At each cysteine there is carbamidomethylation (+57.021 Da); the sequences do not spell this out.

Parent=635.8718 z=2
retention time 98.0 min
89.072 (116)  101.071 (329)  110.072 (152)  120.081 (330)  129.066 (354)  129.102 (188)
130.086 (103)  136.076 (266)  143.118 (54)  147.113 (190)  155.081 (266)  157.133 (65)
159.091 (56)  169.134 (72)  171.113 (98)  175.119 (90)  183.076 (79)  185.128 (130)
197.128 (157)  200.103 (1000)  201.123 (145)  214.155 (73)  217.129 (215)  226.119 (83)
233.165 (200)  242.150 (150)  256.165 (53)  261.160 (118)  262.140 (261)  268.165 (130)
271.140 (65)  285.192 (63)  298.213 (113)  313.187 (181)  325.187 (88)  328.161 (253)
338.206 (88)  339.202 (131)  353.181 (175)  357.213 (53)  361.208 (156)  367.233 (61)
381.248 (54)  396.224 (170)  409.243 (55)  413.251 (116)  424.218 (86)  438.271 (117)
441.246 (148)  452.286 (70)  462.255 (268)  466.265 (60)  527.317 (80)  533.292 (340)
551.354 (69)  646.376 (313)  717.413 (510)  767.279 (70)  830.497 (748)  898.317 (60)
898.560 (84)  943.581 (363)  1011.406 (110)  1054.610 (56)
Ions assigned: 101.071 = a2 | 129.066 = b2 | 129.102 = y1-H2O | 130.086 = y1-NH3 | 147.113 = y1 | 157.133 = internal LA-CO | 185.128 = internal LA | 200.103 = b3 | 201.123 = internal TV | 214.155 = internal QI-CO | 242.150 = internal QI | 256.165 = internal ALA | 262.140 = y2 | 271.140 = internal AAQ | 298.213 = internal ILA | 313.187 = internal AQI | 328.161 = b4 | 357.213 = internal ALAT | 361.208 = y3 | 413.251 = a5 | 424.218 = b5-NH3 | 441.246 = b5 | 462.255 = y4 | 527.317 = y10-H2O++ | 533.292 = y5 | 646.376 = y6 | 717.413 = y7 | 830.497 = y8 | 943.581 = y9 | 1054.610 = y10-NH3
Rank 1: GAAQILALATVDK
Est. probability: 99%
Modified residues: none
Formula: C56H99N15O18
Precursor mass error: -0.2 ppm
Matched intensity: 63%
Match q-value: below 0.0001
Source protein: UDP-glucuronosyltransferase (LOC127351804, A0A8C4EUX1)
Organism: Dicentrarchus labrax
Order not fixed by the main ion series: G1-A2

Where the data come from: The analysed material came from Dicentrarchus labrax. The sample: material: liver; time: 85 days of feeding. Digestion was done with trypsin. For these measurements the instrument was Q Exactive.